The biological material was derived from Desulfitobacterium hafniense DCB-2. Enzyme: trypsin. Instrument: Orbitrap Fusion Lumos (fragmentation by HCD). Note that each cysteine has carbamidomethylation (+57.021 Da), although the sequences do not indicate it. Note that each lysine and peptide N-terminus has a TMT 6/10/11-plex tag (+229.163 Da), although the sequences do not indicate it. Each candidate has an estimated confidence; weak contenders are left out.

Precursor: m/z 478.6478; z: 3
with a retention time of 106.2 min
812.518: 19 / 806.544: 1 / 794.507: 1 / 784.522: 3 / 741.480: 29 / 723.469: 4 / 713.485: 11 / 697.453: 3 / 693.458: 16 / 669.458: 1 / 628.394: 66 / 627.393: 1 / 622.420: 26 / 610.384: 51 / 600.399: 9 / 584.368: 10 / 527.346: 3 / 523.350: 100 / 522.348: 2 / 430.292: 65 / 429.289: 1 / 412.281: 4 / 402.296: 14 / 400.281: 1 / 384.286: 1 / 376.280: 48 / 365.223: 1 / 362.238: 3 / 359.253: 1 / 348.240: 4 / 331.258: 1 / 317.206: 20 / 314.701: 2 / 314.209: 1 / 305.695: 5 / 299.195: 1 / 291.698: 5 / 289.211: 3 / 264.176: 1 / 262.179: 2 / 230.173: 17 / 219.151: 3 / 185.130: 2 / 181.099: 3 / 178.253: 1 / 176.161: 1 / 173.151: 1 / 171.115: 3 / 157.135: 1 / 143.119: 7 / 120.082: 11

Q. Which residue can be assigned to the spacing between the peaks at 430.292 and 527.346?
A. It works out to 97.054, which fits proline (P) (residue mass 97.053).

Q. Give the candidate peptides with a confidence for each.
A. SIPTLAVFK
Probability: 99%
Alternative assignments: -

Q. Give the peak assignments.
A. 120.08 (Imm-F), 143.12 (int. AV-CO), 157.14 (int. LA-CO), 171.12 (int. AV), 185.13 (int. LA), 230.17 (whole tag), 262.18 (y2²⁺), 289.21 (a1), 317.21 (b1), 359.25 (y1-NH3), 376.28 (y1), 402.30 (a2), 412.28 (b2-H2O), 430.29 (b2), 523.35 (y2), 527.35 (b3), 600.40 (a4), 610.38 (b4-H2O), 622.42 (y3), 628.39 (b4), 693.46 (y4), 713.49 (a5), 723.47 (b5-H2O), 741.48 (b5), 784.52 (a6), 794.51 (b6-H2O), 806.54 (y5), 812.52 (b6)